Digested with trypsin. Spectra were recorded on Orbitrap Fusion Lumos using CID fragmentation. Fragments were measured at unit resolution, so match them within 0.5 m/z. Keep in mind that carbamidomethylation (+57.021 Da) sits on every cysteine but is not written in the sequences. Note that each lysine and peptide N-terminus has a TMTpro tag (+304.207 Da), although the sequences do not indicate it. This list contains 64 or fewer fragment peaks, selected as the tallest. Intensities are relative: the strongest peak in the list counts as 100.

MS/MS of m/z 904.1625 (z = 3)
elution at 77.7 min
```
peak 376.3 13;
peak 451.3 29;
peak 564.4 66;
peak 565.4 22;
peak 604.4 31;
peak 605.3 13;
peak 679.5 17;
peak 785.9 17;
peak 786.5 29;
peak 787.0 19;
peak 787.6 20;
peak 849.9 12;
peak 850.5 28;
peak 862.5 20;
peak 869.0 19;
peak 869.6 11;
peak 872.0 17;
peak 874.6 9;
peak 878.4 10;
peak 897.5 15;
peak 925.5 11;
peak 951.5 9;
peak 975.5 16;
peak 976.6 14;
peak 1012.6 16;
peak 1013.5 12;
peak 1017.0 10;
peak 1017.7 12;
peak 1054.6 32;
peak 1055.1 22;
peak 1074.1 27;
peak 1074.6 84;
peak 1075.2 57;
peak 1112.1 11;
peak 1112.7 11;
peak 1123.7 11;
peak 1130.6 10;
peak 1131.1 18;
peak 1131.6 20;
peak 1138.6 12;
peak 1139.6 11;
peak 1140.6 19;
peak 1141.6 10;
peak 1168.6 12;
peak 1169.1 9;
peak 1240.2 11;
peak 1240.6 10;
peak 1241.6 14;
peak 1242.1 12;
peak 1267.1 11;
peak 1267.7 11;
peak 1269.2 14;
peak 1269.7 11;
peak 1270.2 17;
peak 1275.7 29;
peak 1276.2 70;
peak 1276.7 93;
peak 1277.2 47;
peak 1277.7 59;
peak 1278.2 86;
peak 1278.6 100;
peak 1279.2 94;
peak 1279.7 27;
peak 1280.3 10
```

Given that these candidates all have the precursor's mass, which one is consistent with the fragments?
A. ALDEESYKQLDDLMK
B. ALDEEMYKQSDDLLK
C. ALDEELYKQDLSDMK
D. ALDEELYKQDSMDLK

D fits best. Number of matched b and y ions: 9 for A, 9 for B, 14 for C and 19 for D.

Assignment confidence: 99%
Fragment annotation: 376.3 is b1, 451.3 is y1, 564.4 is y2, 565.4 is y2+i, 604.4 is b3, 605.3 is b3+i, 679.5 is y3, 785.9 is b8^2, 787.0 is y8^2, 862.5 is b5, 897.5 is y5, 951.5 is b11^2, 975.5 is b6, 1012.6 is y6, 1013.5 is y6+i, 1017.0 is b12^2, 1074.1 is b13^2, 1112.1 is y13^2, 1130.6 is b14^2, 1138.6 is b7, 1139.6 is b7+i, 1140.6 is y7, 1141.6 is y7+i